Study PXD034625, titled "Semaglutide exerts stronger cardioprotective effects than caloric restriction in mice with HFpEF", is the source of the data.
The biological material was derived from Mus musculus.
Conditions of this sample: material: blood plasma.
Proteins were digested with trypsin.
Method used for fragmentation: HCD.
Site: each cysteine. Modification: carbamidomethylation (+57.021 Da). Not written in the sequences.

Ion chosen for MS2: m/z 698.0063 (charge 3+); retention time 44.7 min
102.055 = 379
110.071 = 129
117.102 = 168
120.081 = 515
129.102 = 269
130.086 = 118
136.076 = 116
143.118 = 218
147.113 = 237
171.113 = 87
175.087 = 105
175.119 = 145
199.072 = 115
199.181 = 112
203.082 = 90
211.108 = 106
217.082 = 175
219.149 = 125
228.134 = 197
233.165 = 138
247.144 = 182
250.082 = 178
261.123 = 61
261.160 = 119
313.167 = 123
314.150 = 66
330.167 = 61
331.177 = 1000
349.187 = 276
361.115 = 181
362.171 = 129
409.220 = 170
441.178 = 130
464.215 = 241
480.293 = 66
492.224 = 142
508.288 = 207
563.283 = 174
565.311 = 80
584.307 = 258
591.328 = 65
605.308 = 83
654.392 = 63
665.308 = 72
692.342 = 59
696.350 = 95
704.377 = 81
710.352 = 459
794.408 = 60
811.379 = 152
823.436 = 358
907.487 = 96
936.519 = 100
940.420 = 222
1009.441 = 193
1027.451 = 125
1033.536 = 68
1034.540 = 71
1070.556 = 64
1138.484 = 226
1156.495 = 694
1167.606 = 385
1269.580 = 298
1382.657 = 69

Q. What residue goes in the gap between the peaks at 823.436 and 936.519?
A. Peak-to-peak difference 113.083; matches leucine or isoleucine (L/I), residue mass 113.084.

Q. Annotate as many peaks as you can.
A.
y1 +K	147.113
y2 +W[Oxidation]	349.187
y3 +D	464.215
y4 +V	563.283
y5 +F	710.352
y6 +I	823.436
y7 +I	936.519
b2 +AV	171.113
b4 +TH	409.220
b5 +V	508.288
b6 +G	565.311
b7 +M	696.350
b8 +D	811.379
b9 +E	940.420
b10 +S	1027.451
b11 +E	1156.495
b12 +I	1269.580
b13 +I	1382.657
y1-18	129.102
y1-17	130.086
y2-18	331.177
b10-18	1009.441
b11-18	1138.484
a2	143.118
a5	480.293
int(ES-18)	199.072
int(ES)	217.082
int(FV-28)	219.149
int(IF-28)	233.165
int(FV)	247.144
int(IF)	261.160
int(SEI)	330.167
int(FVD)	362.171
Imm-E	102.055
Imm-H	110.071
Imm-F	120.081

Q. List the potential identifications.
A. AVTHVGMDESEIIFVDW[Oxidation]K (highly likely, 90%)

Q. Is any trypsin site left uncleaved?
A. No site was missed.

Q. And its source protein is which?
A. Alpha-1-acid glycoprotein 2 (Orm2, P07361), residues 163 to 180 (not unique: other genes encoding it, 2).

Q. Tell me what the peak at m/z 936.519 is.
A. m/z 936.519 = y7; the last 7 residues (IIFVDWK), charge 1+.

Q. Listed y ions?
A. y1, y2, y3, y4, y5, y6 and y7.